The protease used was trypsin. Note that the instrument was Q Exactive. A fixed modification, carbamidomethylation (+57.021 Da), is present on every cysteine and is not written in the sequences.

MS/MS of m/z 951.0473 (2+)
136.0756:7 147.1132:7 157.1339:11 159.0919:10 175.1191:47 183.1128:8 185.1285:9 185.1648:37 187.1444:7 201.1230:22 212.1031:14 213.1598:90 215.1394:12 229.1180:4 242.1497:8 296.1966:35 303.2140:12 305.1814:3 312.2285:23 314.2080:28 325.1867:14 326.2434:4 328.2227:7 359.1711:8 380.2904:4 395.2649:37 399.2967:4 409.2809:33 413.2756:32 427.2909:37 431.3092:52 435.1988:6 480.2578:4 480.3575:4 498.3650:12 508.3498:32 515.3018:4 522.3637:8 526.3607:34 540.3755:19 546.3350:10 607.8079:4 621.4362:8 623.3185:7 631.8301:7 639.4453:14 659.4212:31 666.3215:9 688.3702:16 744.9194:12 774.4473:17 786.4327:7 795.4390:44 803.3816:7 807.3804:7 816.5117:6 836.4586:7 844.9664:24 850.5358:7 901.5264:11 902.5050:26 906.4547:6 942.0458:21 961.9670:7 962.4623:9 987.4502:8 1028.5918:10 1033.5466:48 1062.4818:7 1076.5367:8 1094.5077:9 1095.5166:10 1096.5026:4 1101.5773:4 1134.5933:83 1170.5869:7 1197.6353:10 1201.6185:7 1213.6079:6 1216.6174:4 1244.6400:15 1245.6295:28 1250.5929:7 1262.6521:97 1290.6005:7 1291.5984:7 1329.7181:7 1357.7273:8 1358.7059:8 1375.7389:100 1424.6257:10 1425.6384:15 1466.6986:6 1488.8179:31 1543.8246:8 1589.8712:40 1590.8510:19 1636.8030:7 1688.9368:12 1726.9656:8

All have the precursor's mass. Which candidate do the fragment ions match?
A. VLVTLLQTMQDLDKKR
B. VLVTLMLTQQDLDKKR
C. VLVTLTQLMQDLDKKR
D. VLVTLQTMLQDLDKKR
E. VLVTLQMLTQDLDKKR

Chosen: A (VLVTLLQTMQDLDKKR). Matching b and y ions: 25 for A, 21 for B, 22 for C, 21 for D and 21 for E.

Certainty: 0.99
What each peak is: 175.12 -> y1; 183.11 -> int VT-H2O; 185.16 -> a2; 187.14 -> int TL-CO; 201.12 -> int VT; 213.16 -> b2; 215.14 -> int TL; 229.12 -> int DL; 242.15 -> int LQ; 296.20 -> int LVT-H2O; 303.21 -> y2; 312.23 -> b3; 314.21 -> int LVT; 328.22 -> int TLL; 395.26 -> b4-H2O; 413.28 -> b4; 427.29 -> int LVTL; 431.31 -> y3; 498.37 -> a5; 508.35 -> b5-H2O; 526.36 -> b5; 546.34 -> y4; 621.44 -> b6-H2O; 623.32 -> y10-NH3++; 631.83 -> y10++; 639.45 -> b6; 659.42 -> y5; 688.37 -> y11++; 744.92 -> y12++; 774.45 -> y6; 786.43 -> y13-H2O++; 795.44 -> y13++; 836.46 -> y14-NH3++; 844.97 -> y14++; 850.54 -> b8-H2O; 902.51 -> y7; 942.05 -> parent-H2O++; 1033.55 -> y8; 1134.59 -> y9; 1244.64 -> y10-H2O; 1245.63 -> y10-NH3; 1262.65 -> y10; 1357.73 -> y11-H2O; 1358.71 -> y11-NH3; 1375.74 -> y11; 1488.82 -> y12; 1589.87 -> y13; 1688.94 -> y14; 1726.97 -> b15